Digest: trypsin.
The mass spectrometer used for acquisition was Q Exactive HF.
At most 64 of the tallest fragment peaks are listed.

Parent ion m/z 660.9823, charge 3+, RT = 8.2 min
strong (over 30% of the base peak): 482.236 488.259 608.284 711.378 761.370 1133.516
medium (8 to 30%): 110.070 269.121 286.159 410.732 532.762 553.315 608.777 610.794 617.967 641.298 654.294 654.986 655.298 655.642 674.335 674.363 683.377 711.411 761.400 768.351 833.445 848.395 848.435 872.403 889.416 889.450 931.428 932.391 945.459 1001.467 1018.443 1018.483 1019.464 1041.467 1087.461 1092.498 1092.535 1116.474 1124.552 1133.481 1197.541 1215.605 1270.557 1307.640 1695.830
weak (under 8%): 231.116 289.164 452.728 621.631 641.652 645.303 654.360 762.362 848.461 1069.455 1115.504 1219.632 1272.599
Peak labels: {"289.16": "y2", "488.26": "y4", "674.34": "y5", "761.37": "y6", "889.42": "y7", "1018.48": "y8", "1133.48": "y9", "1270.56": "y10", "848.40": "y15^2", "617.97": "y16^3", "553.32": "b5", "654.36": "b6", "711.38": "b7", "848.44": "b8", "482.24": "b9^2", "1092.50": "b10", "610.79": "b11^2", "654.29": "b12^2", "872.40": "y7-NH3", "1115.50": "y9-H2O", "1116.47": "y9-NH3", "269.12": "b2-NH3", "945.46": "b9-H2O", "645.30": "b12-H2O^2", "654.99": "p-H2O^3", "655.30": "p-NH3^3", "110.07": "Imm-H"}
Putative IDs: {"ERPVATGHDEQSWAQNR": 0.99}
Modifications: none | Calculated monoisotopic mass: 1979.9198 Da | Neutral mass: 1979.925 Da | Order taken from the database: P3-A5, A14-Q15, N16-R17